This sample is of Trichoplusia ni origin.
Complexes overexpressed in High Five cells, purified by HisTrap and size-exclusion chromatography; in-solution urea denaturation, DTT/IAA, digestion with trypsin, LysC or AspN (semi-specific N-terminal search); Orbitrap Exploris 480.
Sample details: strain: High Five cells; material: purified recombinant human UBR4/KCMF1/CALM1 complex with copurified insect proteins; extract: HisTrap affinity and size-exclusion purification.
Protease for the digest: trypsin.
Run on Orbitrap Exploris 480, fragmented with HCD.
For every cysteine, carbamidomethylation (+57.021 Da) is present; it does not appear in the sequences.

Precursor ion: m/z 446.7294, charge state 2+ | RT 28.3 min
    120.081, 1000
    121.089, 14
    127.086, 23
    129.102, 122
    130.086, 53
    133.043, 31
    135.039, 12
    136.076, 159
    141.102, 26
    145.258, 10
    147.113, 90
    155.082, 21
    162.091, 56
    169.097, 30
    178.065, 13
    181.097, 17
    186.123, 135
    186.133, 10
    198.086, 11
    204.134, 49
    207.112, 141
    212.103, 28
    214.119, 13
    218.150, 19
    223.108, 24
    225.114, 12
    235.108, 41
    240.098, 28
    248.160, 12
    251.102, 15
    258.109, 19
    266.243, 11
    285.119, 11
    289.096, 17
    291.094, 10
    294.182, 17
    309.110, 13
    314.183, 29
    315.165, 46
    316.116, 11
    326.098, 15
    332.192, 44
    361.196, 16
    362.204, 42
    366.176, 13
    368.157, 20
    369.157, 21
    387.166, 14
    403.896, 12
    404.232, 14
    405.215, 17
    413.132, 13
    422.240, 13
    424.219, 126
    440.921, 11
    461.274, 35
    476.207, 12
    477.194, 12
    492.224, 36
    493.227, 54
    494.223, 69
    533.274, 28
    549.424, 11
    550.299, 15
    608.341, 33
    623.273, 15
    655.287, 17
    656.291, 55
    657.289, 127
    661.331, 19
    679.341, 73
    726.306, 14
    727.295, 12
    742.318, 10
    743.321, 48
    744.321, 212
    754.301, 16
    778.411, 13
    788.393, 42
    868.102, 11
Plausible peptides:
* NVEQQFK, 99%
Modifications: none; Formula: C39H61N11O13; Monoisotopic mass: 891.4450 Da; Precursor error: -0.9 ppm; Matched intensity: 45%; Backbone bonds with an ion: 6 of 6; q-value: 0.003; Species: Trichoplusia ni
Peak assignments: 120.081 imm F, 129.102 y1-H2O, 130.086 y1-NH3, 147.113 y1, 186.123 a2, 214.119 b2, 240.098 internal-EQ-H2O, 258.109 internal-EQ, 294.182 y2, 315.165 a3, 404.232 y3-H2O, 405.215 y3-NH3, 422.240 y3, 533.274 y4-NH3, 550.299 y4, 661.331 y5-H2O, 679.341 y5, 778.411 y6